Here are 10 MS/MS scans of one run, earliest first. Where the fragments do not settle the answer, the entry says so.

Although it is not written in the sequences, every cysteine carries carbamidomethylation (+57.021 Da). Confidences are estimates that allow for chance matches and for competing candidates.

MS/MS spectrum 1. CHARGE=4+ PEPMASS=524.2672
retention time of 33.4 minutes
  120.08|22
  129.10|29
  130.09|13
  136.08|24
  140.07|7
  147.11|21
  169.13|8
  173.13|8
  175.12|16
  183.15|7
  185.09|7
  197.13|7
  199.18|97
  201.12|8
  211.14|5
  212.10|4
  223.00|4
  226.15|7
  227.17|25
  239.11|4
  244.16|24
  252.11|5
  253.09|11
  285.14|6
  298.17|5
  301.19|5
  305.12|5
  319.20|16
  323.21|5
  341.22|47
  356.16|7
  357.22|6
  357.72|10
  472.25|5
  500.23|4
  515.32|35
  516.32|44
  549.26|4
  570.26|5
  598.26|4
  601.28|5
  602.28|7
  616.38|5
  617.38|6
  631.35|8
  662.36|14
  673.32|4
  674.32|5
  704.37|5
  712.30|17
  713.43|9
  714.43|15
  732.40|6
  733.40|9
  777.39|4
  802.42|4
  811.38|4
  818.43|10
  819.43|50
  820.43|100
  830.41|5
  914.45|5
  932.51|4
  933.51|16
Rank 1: QTFTHNPLLQHDPSHPPK
Reliability: fairly high
Annotation: imm(F) = 120.08; y1-H2O+ = 129.10; y1-NH3+ = 130.09; y1+ = 147.11; b2-H2O+ = 212.10; y2-H2O+ = 226.15; y2+ = 244.16; y3-H2O+ = 323.21; y3+ = 341.22; b6-H2O++ = 356.16; int FTHN = 500.23; b5-NH3+ = 598.26; y6+ = 662.36; int PLLQHD = 704.37; b6-NH3+ = 712.30; y7+ = 777.39; y8+ = 914.45

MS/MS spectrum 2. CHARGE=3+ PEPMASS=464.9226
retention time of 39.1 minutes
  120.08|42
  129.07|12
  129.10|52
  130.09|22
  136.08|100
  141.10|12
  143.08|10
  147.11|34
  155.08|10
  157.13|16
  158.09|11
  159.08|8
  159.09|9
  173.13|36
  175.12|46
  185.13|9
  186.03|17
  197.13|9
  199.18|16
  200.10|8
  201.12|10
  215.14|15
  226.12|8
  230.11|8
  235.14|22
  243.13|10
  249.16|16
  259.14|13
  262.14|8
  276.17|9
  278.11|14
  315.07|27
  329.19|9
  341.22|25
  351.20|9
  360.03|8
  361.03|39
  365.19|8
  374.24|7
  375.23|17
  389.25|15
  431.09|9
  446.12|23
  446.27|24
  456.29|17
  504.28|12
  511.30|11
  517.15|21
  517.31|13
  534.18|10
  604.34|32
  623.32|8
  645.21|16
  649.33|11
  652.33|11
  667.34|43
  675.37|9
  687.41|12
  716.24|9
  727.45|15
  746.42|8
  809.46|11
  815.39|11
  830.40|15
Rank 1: AALEAQNALHNIK
Reliability: medium
Annotation: y1-H2O+ = 129.10; y1-NH3+ = 130.09; b2+ = 143.08; y1+ = 147.11; y3+ = 374.24; y4+ = 511.30; y7+ = 809.46

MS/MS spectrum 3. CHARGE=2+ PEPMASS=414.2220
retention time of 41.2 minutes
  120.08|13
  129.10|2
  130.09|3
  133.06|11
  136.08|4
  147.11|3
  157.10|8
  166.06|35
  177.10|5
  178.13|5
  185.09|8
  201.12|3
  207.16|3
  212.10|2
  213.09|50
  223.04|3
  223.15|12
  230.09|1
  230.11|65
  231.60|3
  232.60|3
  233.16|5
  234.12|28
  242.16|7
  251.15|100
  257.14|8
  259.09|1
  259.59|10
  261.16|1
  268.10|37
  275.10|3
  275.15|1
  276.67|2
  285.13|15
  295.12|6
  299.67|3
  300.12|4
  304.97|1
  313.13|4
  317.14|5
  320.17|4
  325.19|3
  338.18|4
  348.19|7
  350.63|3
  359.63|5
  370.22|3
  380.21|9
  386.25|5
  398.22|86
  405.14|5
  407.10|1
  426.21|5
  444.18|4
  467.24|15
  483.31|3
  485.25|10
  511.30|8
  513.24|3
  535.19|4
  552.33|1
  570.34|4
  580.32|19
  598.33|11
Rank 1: no reliable match

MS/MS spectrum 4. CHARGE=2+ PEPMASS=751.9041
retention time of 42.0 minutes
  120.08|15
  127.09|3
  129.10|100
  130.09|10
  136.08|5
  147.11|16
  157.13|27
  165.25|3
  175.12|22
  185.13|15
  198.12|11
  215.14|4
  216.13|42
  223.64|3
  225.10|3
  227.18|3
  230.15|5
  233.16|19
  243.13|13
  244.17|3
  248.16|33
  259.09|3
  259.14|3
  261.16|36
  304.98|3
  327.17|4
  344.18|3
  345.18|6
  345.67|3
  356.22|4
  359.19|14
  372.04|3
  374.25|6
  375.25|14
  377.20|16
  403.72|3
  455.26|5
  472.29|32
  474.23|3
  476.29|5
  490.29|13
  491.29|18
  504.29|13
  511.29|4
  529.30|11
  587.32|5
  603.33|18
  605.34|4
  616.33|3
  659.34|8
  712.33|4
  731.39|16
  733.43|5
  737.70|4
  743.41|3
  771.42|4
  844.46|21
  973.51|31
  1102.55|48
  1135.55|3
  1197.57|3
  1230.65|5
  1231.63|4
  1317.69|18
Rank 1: none found

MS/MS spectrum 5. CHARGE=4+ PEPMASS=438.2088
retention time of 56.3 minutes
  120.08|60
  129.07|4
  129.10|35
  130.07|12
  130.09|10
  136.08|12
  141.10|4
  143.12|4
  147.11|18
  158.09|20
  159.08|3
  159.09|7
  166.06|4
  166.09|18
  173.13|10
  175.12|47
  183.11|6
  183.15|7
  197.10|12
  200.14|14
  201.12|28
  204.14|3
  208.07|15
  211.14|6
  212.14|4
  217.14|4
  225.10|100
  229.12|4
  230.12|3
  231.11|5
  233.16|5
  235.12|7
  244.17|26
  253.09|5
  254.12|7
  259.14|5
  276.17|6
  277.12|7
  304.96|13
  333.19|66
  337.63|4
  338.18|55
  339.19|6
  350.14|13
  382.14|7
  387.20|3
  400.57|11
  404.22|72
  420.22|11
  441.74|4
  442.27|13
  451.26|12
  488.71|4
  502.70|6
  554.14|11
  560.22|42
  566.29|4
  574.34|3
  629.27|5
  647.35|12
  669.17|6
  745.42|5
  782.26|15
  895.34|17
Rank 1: unassigned

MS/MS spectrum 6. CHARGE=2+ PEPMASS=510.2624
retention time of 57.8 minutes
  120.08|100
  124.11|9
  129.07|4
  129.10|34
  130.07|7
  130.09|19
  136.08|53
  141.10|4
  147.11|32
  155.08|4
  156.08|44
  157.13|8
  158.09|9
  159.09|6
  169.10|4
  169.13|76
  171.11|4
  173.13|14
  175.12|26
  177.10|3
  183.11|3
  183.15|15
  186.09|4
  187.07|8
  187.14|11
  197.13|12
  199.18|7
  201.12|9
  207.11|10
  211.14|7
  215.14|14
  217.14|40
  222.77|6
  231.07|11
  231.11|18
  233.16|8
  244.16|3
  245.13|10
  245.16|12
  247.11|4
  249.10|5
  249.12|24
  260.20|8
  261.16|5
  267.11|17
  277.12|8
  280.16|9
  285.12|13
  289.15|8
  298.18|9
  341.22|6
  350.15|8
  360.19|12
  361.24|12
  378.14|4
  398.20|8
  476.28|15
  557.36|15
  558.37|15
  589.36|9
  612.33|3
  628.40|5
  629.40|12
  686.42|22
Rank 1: none found

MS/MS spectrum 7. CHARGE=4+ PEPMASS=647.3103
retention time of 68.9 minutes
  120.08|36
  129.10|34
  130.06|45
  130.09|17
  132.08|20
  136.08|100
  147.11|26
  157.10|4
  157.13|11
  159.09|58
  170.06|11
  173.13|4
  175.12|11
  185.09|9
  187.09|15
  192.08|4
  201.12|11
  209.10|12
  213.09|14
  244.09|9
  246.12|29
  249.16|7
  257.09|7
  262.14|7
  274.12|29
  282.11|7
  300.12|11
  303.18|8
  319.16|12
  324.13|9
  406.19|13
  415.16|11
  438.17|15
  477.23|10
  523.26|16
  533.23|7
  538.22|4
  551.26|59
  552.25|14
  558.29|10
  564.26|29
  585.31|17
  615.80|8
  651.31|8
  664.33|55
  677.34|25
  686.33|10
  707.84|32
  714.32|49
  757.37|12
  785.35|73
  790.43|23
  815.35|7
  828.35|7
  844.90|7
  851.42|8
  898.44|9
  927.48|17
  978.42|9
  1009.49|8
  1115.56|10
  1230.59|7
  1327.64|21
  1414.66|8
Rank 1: unassigned

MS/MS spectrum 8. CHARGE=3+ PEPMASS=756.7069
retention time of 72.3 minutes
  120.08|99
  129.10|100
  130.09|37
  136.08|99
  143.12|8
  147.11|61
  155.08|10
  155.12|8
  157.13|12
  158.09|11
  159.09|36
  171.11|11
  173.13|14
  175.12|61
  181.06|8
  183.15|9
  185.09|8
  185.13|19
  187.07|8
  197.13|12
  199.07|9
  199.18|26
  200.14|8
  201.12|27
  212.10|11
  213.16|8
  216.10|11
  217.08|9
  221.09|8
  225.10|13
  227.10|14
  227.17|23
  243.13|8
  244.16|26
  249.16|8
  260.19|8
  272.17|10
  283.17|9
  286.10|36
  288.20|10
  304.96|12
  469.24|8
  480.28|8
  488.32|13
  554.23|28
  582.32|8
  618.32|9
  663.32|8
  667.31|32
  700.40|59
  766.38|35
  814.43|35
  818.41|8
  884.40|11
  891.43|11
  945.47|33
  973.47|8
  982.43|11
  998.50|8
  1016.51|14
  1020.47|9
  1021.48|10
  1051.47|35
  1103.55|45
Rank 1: no reliable match

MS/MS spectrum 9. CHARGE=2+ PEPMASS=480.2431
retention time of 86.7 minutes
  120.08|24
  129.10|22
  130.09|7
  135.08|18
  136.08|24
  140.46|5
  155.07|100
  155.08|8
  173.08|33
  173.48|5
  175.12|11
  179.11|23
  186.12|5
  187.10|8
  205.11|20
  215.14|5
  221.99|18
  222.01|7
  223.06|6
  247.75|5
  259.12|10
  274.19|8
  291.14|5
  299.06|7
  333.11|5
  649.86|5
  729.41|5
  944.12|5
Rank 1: unidentified

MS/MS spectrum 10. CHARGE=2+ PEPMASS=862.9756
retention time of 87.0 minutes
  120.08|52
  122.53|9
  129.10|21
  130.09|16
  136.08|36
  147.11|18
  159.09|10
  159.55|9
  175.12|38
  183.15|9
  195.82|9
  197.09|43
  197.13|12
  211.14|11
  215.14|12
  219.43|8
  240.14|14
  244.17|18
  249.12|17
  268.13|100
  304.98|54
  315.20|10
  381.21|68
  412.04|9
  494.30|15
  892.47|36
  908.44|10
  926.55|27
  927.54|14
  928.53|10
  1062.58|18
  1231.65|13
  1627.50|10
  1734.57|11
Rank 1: unidentified

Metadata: Taxonomy: Mus musculus. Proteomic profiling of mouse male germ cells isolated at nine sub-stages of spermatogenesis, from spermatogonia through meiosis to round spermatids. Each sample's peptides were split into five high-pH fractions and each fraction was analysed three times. Recorded for this sample: material: male germ cells; fraction: fraction 3. Digestion: trypsin. Recorded with HCD fragmentation (instrument: Q Exactive HF).